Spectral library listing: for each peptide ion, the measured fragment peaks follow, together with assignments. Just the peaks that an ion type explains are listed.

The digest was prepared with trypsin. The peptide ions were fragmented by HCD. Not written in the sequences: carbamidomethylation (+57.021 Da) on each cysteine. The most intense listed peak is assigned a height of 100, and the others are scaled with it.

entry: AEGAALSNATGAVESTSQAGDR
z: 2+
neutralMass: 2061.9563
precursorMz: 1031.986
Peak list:
175.118 / 54 = y1
200.102 / 34 = internal GAA
201.087 / 29 = b2
258.107 / 61 = b3
311.133 / 22 = b4-H2O
329.144 / 31 = b4
347.166 / 28 = y3
418.203 / 38 = y4
513.266 / 22 = b6
633.291 / 25 = y6
785.375 / 24 = b9
821.369 / 62 = y8
950.415 / 94 = y9
1014.475 / 27 = b12
1022.967 / 30 = prec-H2O^2
1049.481 / 62 = y10
1120.521 / 22 = y11
1177.540 / 93 = y12
1278.593 / 100 = y13
1349.620 / 50 = y14
1463.661 / 32 = y15
1464.669 / 36 = y15 M+1
1550.705 / 95 = y16
1663.786 / 41 = y17
Probability correct: 99%

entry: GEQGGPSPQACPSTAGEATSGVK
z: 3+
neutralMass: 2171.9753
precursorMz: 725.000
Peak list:
155.082 / 12 = internal GP
157.098 / 17 = internal GV
159.077 / 21 = a2
167.082 / 13 = internal PS-H2O
185.093 / 22 = internal PS
187.072 / 29 = b2
226.119 / 38 = internal PQ
242.114 / 9 = internal GPS
297.155 / 15 = internal PQA
303.204 / 11 = y3
315.130 / 15 = b3
384.185 / 10 = internal SPQA
390.235 / 24 = y4
429.172 / 12 = b5
457.188 / 12 = internal PQAC
491.283 / 13 = y5
552.780 / 82 = y12^2
562.322 / 29 = y6
613.257 / 40 = b7
632.797 / 24 = y13^2
641.273 / 9 = internal PSPQAC
668.313 / 9 = y14^2
691.362 / 9 = y7
718.997 / 10 = prec-H2O^3
719.328 / 23 = prec-NH3^3
748.384 / 95 = y8
771.866 / 10 = y16-H2O^2
780.871 / 42 = y16^2
819.420 / 57 = y9
838.373 / 16 = b9
909.410 / 32 = b10
920.466 / 32 = y10
1007.500 / 18 = y11
1051.431 / 10 = b11-H2O
1052.430 / 10 = b11-H2O M+1
1069.435 / 36 = b11
1104.556 / 100 = y12
Probability correct: 99%